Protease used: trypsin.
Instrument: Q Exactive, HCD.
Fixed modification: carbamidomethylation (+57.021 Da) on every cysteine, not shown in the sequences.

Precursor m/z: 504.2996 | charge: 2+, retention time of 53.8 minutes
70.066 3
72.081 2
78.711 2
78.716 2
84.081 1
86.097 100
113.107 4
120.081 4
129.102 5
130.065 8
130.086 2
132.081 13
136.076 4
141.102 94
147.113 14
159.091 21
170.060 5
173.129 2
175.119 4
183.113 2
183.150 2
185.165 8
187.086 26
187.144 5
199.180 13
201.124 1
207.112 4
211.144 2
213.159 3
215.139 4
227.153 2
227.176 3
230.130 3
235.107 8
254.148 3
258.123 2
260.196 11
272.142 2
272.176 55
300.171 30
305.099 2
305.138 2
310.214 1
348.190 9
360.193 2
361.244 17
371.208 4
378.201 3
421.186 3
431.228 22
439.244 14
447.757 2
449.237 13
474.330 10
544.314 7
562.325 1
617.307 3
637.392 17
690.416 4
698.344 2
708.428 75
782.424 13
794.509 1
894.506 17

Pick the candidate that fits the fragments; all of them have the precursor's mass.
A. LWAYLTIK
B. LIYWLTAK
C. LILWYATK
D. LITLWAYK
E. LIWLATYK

Option A: LWAYLTIK. Matched b and y ions: 10 for A, 4 for B, 4 for C, 4 for D and 4 for E.

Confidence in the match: very strong, 99%
Peak annotations: 86.097 (L/I immonium), 708.428 (y6), 272.176 (a2), 300.171 (b2), 159.091 (W immonium), 361.244 (y3), 894.506 (y7), 637.392 (y5), 439.244 (y7-NH3^2), 147.113 (y1), 449.237 (int(AYLT)), 260.196 (y2), 474.330 (y4), 348.190 (int(AYL)), 235.107 (int(AY)), 129.102 (y1-H2O), 187.144 (int(LT-CO)), 690.416 (y6-H2O), 215.139 (int(LT)), 207.112 (int(AY-CO)), 136.076 (Y immonium), 371.208 (b3), 378.201 (int(YLT)), 230.130 (int(WA-CO)), 421.186 (int(WAY)), 130.086 (y1-NH3), 258.123 (int(WA)), 360.193 (int(YLT-H2O)), 447.757 (y7^2), 84.081 (K-NH3 immonium)